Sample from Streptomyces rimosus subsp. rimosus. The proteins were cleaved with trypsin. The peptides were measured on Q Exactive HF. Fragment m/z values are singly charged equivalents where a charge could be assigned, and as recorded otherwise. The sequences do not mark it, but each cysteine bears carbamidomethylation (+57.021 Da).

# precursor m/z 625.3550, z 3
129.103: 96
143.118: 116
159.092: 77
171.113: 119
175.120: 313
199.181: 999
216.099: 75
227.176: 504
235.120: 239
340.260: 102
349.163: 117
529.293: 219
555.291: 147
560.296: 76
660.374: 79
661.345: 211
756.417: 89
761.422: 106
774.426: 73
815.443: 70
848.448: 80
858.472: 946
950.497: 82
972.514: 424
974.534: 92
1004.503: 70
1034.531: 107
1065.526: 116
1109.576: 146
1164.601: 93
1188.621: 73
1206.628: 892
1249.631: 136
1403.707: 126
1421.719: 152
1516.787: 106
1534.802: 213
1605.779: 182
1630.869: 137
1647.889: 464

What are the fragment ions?
199.181 a2, 858.472 y8, 1206.628 y11, 227.176 b2, 1647.889 y15, 972.514 y9, 175.120 y1, 235.120 int PH, 1534.802 y14, 1421.719 y13, 555.291 y10^2, 1109.576 y10, 1630.869 y15-NH3, 1403.707 y13-H2O, 349.163 int PHN, 761.422 y7, 1516.787 y14-H2O, 340.260 b3, 660.374 y6, 216.099 int NT, 1188.621 y11-H2O, 815.443 y15-H2O^2

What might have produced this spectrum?
LILLNTPHNPTGTVLDR
Probability: 0.99

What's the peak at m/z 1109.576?
The peak at m/z 1109.576 is the ion y10, which here means the last 10 residues (HNPTGTVLDR), charge 1+.